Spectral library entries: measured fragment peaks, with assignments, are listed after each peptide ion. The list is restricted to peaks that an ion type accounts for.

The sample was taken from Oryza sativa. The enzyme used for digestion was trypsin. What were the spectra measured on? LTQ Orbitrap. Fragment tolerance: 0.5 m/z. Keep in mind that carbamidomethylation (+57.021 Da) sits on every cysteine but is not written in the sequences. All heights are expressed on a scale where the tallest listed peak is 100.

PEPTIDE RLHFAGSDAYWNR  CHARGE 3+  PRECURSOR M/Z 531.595
  [175.17, 7] = y1
  [277.84, 14] = b4++
  [289.19, 11] = y2
  [341.54, 8] = b6++
  [442.94, 100] = b8++
  [475.24, 58] = y3
  [478.42, 44] = b9++
  [638.27, 43] = y4
  [639.11, 14] = y4 iso1
  [682.35, 15] = b6
  [709.25, 22] = y5
  [710.44, 11] = y5 iso1
  [968.33, 22] = y8
Certainty: very high, 99%

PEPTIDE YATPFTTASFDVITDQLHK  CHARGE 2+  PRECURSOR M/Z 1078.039
  [640.50, 5] = y5
  [741.38, 16] = y6
  [742.53, 4] = y6 iso1
  [764.38, 4] = b7-H2O
  [788.48, 6] = y14++
  [835.47, 7] = b8-H2O
  [837.50, 6] = y7-NH3
  [854.54, 16] = y7
  [855.51, 4] = y7 iso1
  [901.71, 20] = y16-H2O++
  [910.72, 100] = y16++
  [922.43, 5] = b9-H2O
  [940.41, 5] = b9
  [951.94, 8] = y17-H2O++
  [953.60, 14] = y8
  [954.60, 4] = y8 iso1
  [960.91, 12] = y17++
  [1050.54, 9] = y9-H2O
  [1184.41, 5] = b11-H2O
  [1215.57, 9] = y10
  [1216.60, 7] = y10 iso1
  [1302.62, 24] = y11
  [1303.62, 14] = y11 iso1
  [1373.72, 14] = y12
  [1374.63, 10] = y12 iso1
  [1474.58, 12] = y13
  [1475.74, 8] = y13 iso1
  [1575.62, 6] = y14
  [1576.67, 6] = y14 iso1
Certainty: very high, 99%

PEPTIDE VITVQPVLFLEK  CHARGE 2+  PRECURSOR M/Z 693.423
  [296.30, 6] = b3-H2O
  [314.19, 3] = b3
  [389.34, 5] = y3
  [395.15, 19] = b4-H2O
  [413.14, 5] = b4
  [523.26, 11] = b5-H2O
  [536.30, 8] = y4
  [541.24, 20] = b5
  [587.34, 10] = y10++
  [649.52, 3] = y5
  [684.33, 13] = precursor-H2O++
  [845.49, 100] = y7
  [846.61, 19] = y7 iso1
  [956.44, 9] = y8-NH3
  [973.63, 62] = y8
  [997.69, 3] = b9
  [1173.65, 22] = y10
Certainty: very high, 99%

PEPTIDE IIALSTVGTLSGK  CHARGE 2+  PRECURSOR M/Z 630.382
  [199.18, 9] = a2
  [227.11, 20] = b2
  [291.14, 18] = y3
  [298.14, 24] = b3
  [383.16, 9] = a4
  [411.15, 19] = b4
  [498.42, 9] = b5
  [505.48, 17] = y5
  [544.27, 10] = y6-H2O
  [562.39, 74] = y6
  [599.41, 8] = b6
  [621.52, 26] = precursor-H2O++
  [661.38, 23] = y7
  [680.35, 32] = b7-H2O
  [698.28, 32] = b7
  [737.31, 9] = b8-H2O
  [755.33, 14] = b8
  [762.48, 33] = y8
  [849.42, 79] = y9
  [951.66, 16] = b10-H2O
  [962.58, 26] = y10
  [1015.44, 9] = y11-H2O
  [1033.49, 100] = y11
  [1056.55, 15] = b11
Certainty: very high, 99%

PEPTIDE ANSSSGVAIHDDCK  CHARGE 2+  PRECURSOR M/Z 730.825
  [290.11, 6] = y2-NH3
  [307.17, 45] = y2
  [342.09, 4] = b4-H2O
  [422.08, 11] = y3
  [487.11, 4] = b6-NH3
  [537.15, 28] = y4
  [538.19, 4] = y4 iso1
  [586.13, 21] = b7-NH3
  [594.94, 15] = y11++
  [603.27, 4] = b7
  [638.27, 40] = y12++
  [656.27, 13] = b8-H2O
  [657.24, 14] = b8-NH3
  [674.21, 82] = y5 or b8
  [686.46, 8] = y13-H2O++
  [695.35, 11] = y13++
  [722.06, 26] = precursor-H2O++
  [769.23, 14] = y6-H2O or b9-H2O
  [770.19, 18] = y6-NH3 or b9-NH3
  [787.27, 38] = y6 or b9
  [858.25, 92] = y7
  [859.38, 13] = y7 iso1
  [924.37, 23] = b10
  [925.44, 5] = b10 iso1
  [996.31, 4] = y9-H2O
  [1014.40, 29] = y9
  [1015.35, 7] = y9 iso1
  [1022.27, 3] = b11-NH3
  [1039.34, 19] = b11
  [1040.39, 7] = b11 iso1
  [1101.36, 21] = y10
  [1102.48, 4] = y10 iso1
  [1154.37, 100] = b12
  [1155.39, 17] = b12 iso1
  [1188.44, 7] = y11
  [1314.39, 9] = b13
Certainty: very high, 99%